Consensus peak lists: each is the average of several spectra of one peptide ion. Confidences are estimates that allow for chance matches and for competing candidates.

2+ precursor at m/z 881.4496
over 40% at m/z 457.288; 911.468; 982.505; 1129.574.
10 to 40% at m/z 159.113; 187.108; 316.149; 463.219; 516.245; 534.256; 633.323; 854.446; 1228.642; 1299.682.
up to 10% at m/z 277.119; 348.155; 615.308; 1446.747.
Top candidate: SVEFAVFAGPANDPKGR - secure, 99%
Modified residues: none; Molecular formula: C79H120N22O24; Backbone bonds with an ion: 9 of 16; Protein's organism: Escherichia coli; Residues the ladder does not order: S1-V2, P10-D13, P14-R17
Peak annotations: 457.288 = y4; 854.446 = y8; 911.468 = y9; 982.505 = y10; 1129.574 = y11; 1228.642 = y12; 1299.682 = y13; 1446.747 = y14; 187.108 = b2; 316.149 = b3; 463.219 = b4; 534.256 = b5; 633.323 = b6; 516.245 = b5-H2O; 615.308 = b6-H2O; 159.113 = a2; 277.119 = internal EF; 348.155 = internal EFA

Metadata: The material is from Escherichia coli. MS/MS fragmentation: HCD.